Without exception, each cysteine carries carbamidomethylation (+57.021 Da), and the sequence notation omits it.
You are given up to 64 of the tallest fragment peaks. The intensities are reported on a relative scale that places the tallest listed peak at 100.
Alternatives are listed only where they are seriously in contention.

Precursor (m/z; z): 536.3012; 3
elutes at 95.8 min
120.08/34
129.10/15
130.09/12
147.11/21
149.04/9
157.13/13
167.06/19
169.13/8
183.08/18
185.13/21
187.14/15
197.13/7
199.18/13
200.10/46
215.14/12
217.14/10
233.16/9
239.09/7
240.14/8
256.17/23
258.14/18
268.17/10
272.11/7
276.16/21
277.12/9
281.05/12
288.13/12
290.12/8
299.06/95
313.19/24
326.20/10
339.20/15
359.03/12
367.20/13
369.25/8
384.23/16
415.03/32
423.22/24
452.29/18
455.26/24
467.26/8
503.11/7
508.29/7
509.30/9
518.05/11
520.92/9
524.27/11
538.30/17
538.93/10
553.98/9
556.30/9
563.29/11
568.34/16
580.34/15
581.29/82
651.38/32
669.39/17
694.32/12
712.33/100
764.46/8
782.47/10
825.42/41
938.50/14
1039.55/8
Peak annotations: {"120.08": "Imm-F", "129.10": "y1-H2O", "130.09": "y1-NH3", "147.11": "y1", "157.13": "internal LA-CO", "183.08": "b2-NH3", "185.13": "internal LA", "187.14": "internal IT-CO", "197.13": "internal IT-H2O", "200.10": "b2", "215.14": "internal IT", "256.17": "internal LAA", "258.14": "y2-H2O", "272.11": "internal MGT-H2O", "276.16": "y2", "277.12": "internal FE", "290.12": "internal MGT", "313.19": "b3", "367.20": "b4-NH3", "369.25": "internal LAAI", "384.23": "b4", "423.22": "y3", "455.26": "b5", "524.27": "y4", "568.34": "b6", "581.29": "y5", "651.38": "b7-H2O", "669.39": "b7", "694.32": "y6-H2O", "712.33": "y6", "764.46": "b8-H2O", "782.47": "b8", "825.42": "y7", "938.50": "y8", "1039.55": "y9"}
ID: AQLAAITLIMGTFEK
Reliability: 99%
Next best: -
Mods: none
Calculated monoisotopic mass: 1605.8800 Da
Explained intensity: 64%
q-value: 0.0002
Measured neutral mass: 1605.882 Da
Order not shown by the fragments: A1-Q2

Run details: Peptides were generated by digestion with trypsin. MS/MS on Q Exactive HF-X, fragmentation by HCD.